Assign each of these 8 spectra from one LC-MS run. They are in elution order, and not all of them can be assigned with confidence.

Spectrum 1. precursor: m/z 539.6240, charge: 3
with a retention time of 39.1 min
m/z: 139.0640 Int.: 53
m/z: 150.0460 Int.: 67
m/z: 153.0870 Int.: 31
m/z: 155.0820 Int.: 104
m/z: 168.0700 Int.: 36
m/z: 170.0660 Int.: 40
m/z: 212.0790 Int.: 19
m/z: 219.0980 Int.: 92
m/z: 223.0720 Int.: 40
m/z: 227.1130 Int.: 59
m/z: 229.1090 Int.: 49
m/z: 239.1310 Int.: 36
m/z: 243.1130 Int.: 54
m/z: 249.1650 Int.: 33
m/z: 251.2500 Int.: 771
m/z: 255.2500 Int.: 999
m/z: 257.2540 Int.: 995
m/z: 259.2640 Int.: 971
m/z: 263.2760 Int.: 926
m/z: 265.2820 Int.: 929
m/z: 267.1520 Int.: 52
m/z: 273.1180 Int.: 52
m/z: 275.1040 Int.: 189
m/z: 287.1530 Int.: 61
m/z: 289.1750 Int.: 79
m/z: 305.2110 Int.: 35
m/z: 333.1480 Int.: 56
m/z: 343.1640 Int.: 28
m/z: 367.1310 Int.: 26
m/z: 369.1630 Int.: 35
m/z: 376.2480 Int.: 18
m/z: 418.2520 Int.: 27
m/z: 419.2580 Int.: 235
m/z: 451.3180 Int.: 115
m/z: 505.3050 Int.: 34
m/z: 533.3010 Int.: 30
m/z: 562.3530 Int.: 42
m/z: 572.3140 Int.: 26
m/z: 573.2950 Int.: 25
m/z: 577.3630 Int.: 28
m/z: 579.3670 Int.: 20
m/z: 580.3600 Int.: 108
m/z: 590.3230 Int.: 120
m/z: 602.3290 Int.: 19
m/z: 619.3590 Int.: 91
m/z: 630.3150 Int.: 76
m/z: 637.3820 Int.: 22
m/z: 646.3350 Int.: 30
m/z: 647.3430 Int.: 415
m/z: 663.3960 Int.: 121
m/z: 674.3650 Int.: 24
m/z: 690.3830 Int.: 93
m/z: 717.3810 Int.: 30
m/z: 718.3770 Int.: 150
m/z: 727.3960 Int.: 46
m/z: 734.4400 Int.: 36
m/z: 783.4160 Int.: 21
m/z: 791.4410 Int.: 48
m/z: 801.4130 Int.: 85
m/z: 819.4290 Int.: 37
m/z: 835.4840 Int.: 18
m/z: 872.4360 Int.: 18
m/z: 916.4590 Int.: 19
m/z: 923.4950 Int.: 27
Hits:
1) [TMTpro]-NNGGATAM[Oxidation]EK[TMTpro] | 99%
Cleavages seen: 9 of 9
Residues the ladder does not order: none
Peaks accounted for:
451.3180 → y1
580.3600 → y2
727.3960 → y3
419.2580 → b1
533.3010 → b2
590.3230 → b3
647.3430 → b4
718.3770 → b5
819.4290 → b6
562.3530 → y2-H2O
663.3960 → y3-CH4SO
734.4400 → y4-CH4SO
835.4840 → y5-CH4SO
572.3140 → b3-H2O
573.2950 → b3-NH3
630.3150 → b4-NH3
801.4130 → b6-H2O
505.3050 → a2
690.3830 → a5

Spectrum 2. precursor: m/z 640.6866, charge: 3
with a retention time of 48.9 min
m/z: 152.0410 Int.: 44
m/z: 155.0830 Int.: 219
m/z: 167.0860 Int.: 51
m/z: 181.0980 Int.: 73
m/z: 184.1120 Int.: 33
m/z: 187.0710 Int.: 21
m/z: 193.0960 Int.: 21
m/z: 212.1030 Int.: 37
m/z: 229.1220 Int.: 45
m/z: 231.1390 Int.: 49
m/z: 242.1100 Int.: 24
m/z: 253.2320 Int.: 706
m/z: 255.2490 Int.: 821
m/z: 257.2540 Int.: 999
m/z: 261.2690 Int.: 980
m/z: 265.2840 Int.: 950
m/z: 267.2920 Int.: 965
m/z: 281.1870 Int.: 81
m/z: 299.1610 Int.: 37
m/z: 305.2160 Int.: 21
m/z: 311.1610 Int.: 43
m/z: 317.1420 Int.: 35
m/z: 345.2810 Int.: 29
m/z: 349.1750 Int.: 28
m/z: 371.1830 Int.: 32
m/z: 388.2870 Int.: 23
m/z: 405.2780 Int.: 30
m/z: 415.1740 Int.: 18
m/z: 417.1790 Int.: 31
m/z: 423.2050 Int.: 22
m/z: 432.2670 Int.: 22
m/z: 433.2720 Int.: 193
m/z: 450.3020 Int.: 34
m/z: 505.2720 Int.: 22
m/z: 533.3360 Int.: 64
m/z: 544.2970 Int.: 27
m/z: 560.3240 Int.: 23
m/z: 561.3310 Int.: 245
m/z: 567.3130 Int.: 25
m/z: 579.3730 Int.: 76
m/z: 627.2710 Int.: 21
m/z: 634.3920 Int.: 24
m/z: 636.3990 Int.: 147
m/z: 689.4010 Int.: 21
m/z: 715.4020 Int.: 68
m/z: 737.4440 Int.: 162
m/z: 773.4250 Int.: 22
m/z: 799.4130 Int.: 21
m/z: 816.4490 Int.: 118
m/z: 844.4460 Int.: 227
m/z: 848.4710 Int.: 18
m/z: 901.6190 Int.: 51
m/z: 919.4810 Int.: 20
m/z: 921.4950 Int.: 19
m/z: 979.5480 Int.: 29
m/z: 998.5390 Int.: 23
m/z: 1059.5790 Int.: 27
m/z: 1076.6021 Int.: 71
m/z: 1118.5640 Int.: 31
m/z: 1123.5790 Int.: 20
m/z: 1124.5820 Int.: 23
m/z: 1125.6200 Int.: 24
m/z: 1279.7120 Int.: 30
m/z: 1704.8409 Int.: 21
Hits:
1) [TMTpro]-QQPGEPGGQTGQK[TMTpro] | 99%
Cleavages seen: 8 of 12
Residues the ladder does not order: P3-G4, G7-Q9, Q12-K13
Peaks accounted for:
579.3730 → y2
636.3990 → y3
737.4440 → y4
979.5480 → y7
1076.6021 → y8
433.2720 → b1
561.3310 → b2
715.4020 → b4
844.4460 → b5
848.4710 → y5-NH3
1059.5790 → y8-NH3
405.2780 → a1
533.3360 → a2
816.4490 → a5
305.2160 → cleaved tag

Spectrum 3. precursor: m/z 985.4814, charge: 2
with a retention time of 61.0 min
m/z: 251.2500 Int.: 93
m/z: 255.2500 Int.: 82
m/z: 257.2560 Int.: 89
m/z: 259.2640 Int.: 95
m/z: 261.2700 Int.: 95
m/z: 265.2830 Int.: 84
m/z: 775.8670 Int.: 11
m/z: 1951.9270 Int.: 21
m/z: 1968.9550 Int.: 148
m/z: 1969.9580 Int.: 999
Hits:
1) [TMTpro]-DK[TMTpro]EDAYSC[Carbamidomethyl]SMR | 60%
2) none of these | 40%
Peaks accounted for:
775.8670 → y10²⁺
1969.9580 → prec

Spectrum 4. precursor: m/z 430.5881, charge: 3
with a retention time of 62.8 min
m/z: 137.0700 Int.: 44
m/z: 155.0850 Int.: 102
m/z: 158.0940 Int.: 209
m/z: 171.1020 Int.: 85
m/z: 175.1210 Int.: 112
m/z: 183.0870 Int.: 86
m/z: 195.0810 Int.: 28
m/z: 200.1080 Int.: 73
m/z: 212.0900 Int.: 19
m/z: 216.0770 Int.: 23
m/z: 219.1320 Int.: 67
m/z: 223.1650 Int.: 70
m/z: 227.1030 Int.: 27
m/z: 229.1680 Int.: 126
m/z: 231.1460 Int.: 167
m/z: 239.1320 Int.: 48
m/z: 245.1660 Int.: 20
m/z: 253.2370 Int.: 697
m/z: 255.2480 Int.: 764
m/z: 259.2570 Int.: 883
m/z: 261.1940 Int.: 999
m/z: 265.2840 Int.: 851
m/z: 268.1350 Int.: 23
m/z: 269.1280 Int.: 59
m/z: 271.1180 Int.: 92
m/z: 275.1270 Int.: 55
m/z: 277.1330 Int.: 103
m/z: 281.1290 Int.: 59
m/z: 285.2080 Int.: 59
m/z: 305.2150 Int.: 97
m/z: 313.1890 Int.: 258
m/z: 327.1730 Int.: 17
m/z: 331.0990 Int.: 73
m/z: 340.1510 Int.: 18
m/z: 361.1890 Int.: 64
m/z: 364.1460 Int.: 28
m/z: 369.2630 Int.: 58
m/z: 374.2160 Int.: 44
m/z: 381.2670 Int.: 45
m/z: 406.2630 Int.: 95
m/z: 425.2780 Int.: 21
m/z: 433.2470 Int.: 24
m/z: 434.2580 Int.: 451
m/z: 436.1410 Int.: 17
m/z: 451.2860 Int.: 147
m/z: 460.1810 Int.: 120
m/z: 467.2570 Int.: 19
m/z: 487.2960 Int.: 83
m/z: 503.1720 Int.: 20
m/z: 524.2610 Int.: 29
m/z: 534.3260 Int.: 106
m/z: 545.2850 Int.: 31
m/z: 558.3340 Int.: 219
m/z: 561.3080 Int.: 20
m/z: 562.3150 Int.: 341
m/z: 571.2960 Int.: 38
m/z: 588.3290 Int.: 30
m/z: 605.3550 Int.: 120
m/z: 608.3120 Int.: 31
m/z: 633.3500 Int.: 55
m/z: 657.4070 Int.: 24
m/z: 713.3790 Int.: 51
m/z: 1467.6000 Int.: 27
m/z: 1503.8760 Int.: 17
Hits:
1) [TMTpro]-EQAVALAQR | 99%
Cleavages seen: 7 of 8
Residues the ladder does not order: A7-Q8
Peaks accounted for:
175.1210 → y1
374.2160 → y3
487.2960 → y4
558.3340 → y5
657.4070 → y6
434.2580 → b1
562.3150 → b2
633.3500 → b3
158.0940 → y1-NH3
545.2850 → b2-NH3
406.2630 → a1
534.3260 → a2
605.3550 → a3
313.1890 → internal-LAQ
305.2150 → cleaved tag

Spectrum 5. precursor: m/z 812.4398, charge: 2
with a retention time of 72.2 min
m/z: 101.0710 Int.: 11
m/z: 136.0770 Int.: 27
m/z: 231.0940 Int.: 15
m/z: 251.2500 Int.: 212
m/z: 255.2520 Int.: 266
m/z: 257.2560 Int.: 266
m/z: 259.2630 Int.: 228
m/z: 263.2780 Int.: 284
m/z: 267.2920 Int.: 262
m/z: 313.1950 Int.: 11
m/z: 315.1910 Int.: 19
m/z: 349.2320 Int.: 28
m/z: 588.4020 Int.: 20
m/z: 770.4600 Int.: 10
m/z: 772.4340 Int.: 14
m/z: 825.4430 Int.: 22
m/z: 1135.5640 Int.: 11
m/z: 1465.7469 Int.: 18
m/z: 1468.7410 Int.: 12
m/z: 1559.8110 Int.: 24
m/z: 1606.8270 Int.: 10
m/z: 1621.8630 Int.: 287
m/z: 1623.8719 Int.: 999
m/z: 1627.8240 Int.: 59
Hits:
1) [TMTpro]-ALVQQYEGQQR | 60%
2) none of these | 40%
Peaks accounted for:
1135.5640 → y9
588.4020 → b3
1623.8719 → prec
101.0710 → Imm-Q
136.0770 → Imm-Y

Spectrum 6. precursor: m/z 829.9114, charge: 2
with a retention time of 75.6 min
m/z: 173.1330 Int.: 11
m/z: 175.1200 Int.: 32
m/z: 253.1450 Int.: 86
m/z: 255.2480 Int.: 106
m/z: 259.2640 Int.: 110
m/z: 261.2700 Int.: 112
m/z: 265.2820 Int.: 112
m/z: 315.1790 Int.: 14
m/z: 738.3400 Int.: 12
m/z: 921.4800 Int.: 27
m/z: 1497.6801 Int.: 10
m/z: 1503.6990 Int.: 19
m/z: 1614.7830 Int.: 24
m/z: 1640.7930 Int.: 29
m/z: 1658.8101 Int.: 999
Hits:
1) [TMTpro]-GC[Carbamidomethyl]TDNMTLTVSR | 60%
2) none of these | 40%
Peaks accounted for:
175.1200 → y1
921.4800 → y8
738.3400 → b4
1658.8101 → prec

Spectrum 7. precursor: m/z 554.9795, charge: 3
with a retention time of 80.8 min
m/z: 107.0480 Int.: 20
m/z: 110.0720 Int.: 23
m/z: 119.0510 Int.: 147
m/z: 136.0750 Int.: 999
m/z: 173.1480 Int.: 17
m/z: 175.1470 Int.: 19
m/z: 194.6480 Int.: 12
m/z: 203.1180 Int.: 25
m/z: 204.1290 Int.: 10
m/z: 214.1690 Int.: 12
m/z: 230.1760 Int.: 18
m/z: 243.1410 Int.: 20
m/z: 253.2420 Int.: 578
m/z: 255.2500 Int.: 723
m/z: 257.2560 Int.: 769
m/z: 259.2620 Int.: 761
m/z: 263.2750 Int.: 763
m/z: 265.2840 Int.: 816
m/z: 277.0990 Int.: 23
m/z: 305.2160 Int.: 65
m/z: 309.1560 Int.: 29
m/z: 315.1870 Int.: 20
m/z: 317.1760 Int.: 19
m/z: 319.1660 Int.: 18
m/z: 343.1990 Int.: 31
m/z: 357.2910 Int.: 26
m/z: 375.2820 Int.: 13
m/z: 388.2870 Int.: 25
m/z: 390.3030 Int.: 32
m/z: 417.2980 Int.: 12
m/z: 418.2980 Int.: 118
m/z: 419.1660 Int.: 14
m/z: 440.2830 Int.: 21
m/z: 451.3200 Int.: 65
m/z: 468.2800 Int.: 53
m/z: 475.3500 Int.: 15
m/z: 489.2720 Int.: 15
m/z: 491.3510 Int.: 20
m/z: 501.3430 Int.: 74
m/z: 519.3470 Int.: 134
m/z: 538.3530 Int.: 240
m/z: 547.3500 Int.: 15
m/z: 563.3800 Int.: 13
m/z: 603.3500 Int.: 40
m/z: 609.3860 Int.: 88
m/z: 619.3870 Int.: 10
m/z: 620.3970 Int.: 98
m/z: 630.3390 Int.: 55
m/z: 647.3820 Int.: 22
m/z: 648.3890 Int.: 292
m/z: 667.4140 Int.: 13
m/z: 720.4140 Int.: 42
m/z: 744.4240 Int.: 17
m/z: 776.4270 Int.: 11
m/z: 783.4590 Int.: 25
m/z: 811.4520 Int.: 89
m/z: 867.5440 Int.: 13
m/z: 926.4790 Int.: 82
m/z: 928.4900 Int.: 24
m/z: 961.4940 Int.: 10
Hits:
1) [TMTpro]-LTEYDQASK[TMTpro] | 99%
Cleavages seen: 8 of 8
Residues the ladder does not order: none
Peaks accounted for:
451.3200 → y1
538.3530 → y2
609.3860 → y3
418.2980 → b1
519.3470 → b2
648.3890 → b3
811.4520 → b4
926.4790 → b5
720.4140 → y4-NH3
390.3030 → a1
491.3510 → a2
620.3970 → a3
783.4590 → a4
136.0750 → Imm-Y
305.2160 → cleaved tag

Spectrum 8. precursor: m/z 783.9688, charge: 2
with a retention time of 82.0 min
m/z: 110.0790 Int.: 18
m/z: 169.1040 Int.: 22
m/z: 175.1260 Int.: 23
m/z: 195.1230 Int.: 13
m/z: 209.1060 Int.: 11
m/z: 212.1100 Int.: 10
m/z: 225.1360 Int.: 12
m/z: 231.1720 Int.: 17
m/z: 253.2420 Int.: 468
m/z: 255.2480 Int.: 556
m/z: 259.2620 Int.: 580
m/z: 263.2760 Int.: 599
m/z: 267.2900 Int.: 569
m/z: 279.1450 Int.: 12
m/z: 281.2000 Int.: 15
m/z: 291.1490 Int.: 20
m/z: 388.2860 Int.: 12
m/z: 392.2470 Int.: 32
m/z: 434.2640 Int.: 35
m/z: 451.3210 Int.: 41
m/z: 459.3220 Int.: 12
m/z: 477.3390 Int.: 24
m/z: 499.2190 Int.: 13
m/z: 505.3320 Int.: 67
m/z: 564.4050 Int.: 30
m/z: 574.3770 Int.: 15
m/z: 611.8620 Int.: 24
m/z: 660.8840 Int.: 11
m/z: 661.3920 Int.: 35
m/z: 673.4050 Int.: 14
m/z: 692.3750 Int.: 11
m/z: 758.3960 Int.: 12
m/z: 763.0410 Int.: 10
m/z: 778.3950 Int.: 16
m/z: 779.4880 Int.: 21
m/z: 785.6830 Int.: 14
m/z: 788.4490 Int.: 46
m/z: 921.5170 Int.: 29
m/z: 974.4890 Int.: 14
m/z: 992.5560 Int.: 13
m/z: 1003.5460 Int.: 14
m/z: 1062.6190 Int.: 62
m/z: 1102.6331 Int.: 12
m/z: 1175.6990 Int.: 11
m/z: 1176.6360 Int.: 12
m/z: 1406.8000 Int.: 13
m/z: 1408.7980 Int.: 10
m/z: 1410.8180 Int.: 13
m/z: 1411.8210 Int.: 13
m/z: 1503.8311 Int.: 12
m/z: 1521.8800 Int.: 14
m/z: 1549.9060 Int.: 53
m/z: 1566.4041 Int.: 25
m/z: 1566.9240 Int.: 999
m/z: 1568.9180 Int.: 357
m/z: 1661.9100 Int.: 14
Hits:
1) [TMTpro]-SIPADSQIK[TMTpro] | 90%
Cleavages seen: 5 of 8
Residues the ladder does not order: P3-D5, S6-Q7
Peaks accounted for:
451.3210 → y1
564.4050 → y2
1062.6190 → y7
1175.6990 → y8
392.2470 → b1
505.3320 → b2
788.4490 → b5
1003.5460 → b7
477.3390 → a2

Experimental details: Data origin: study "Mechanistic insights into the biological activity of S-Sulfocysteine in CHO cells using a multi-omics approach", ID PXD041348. The sample under study is from Cricetulus griseus. The sample: run type: fraction series; strain: CHO-K1 GS; material: cells; extract: tryptic peptides, high pH reversed-phase fraction; fraction: fraction 2. Digestion: trypsin. Spectra from timsTOF Pro.